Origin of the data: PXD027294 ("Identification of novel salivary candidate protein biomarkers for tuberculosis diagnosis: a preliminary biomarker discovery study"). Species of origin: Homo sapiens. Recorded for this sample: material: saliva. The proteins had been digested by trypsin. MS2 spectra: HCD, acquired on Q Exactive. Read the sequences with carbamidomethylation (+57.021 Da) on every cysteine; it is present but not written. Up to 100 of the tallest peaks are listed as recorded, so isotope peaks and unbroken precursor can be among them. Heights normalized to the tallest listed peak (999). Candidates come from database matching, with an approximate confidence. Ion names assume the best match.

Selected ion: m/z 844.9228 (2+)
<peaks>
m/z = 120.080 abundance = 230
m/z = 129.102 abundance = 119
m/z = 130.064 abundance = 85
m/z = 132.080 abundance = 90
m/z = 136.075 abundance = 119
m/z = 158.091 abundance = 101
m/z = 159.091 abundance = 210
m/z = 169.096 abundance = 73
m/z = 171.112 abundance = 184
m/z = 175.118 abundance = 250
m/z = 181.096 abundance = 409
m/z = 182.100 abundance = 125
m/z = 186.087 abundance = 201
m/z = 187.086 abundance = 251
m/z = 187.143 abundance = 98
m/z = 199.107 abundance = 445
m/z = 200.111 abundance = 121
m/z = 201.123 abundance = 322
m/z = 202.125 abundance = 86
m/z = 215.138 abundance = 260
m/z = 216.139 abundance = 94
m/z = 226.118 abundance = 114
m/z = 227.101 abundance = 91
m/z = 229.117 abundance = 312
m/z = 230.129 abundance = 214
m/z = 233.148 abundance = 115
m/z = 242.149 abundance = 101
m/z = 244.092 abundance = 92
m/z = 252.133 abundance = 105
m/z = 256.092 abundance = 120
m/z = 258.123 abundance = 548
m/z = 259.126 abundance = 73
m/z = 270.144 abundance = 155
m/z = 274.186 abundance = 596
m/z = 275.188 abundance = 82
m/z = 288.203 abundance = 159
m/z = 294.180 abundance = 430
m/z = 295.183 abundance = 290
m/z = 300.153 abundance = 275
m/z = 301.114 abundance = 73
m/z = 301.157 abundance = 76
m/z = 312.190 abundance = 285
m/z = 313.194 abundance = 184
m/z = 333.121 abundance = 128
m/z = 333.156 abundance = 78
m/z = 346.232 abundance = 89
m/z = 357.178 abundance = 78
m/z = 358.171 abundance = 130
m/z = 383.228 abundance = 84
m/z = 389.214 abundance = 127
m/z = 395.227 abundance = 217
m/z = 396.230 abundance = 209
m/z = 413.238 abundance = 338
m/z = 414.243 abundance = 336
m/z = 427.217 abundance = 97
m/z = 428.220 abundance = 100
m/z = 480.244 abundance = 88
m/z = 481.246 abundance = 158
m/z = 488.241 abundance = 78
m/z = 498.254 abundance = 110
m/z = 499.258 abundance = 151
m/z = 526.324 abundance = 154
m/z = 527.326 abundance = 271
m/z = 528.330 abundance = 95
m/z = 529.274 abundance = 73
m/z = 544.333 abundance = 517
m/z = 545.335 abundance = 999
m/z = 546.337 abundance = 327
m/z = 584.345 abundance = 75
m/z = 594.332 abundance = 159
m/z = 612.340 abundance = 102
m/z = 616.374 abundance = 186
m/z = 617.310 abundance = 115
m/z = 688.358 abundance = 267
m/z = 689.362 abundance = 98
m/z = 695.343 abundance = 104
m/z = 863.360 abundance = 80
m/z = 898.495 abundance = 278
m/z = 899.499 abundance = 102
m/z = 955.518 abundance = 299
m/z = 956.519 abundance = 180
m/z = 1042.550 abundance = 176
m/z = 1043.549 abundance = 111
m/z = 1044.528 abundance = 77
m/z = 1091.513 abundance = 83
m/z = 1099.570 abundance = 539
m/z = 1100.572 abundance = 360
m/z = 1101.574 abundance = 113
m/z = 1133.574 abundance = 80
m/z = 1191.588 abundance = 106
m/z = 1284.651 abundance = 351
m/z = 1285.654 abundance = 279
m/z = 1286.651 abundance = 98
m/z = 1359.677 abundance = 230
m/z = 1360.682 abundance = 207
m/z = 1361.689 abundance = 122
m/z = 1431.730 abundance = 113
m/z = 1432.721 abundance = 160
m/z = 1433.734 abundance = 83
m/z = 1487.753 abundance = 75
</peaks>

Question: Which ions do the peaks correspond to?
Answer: 175.118 y1 +R | 274.186 y2 +V | 389.214 y3 +D | 688.358 y6 +ALD | 898.495 y8 +PI | 955.518 y9 +G | 1042.550 y10 +S | 1099.570 y11 +G | 1284.651 y13 +GQ | 1431.730 y14 +F | 258.123 b2 +AW | 158.091 y1-17 | 230.129 a2 | 300.153 internal ALD | 333.156 internal FGQ | 413.238 internal IALD | 120.080 immonium F | 159.091 immonium W | 259.126 b2+i | 275.188 y2+i | 301.157 internal ALD+i | 689.362 y6+i | 899.499 y8+i | 956.519 y9+i | 1043.549 y10+i | 1100.572 y11+i | 1101.574 y11+2i | 1285.654 y13+i | 1286.651 y13+2i | 1432.721 y14+i | 1433.734 y14+2i

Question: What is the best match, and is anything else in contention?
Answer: AWFGQGSGPIALDDVR (prob. 0.99)

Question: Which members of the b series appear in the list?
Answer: b2.